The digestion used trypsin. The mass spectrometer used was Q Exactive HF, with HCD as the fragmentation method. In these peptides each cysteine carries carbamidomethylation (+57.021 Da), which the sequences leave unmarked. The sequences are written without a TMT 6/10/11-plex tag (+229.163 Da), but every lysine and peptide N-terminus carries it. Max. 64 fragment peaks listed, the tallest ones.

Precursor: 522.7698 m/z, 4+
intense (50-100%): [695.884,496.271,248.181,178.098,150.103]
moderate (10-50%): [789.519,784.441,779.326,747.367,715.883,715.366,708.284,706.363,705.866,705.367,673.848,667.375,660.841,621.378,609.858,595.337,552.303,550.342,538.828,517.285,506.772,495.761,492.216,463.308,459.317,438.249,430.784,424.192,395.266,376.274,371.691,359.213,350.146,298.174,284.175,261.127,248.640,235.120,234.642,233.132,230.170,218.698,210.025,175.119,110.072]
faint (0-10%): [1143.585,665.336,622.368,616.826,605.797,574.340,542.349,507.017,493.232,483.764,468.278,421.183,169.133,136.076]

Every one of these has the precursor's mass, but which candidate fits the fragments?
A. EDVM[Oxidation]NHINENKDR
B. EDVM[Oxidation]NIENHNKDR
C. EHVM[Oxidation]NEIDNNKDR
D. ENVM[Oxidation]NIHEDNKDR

Candidate C. Matched b and y ions stand at 2 for A, 3 for B, 14 for C and 2 for D.

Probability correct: 0.99
Identified fragments: immonium H 110.07, y1 175.12, intact tag 230.17, b2^2 248.64, b3^2 298.17, b1 359.21, b4^2 371.69, y5^2 438.25, a2 468.28, b6^2 493.23, y6^2 495.76, b2 496.27, precursor-CH4SO^4 506.77, y7^2 552.30, b3 595.34, y8^2 616.83, y9-NH3^2 665.34, y9^2 673.85, y10-CH4SO^2 715.37, y10^2 747.37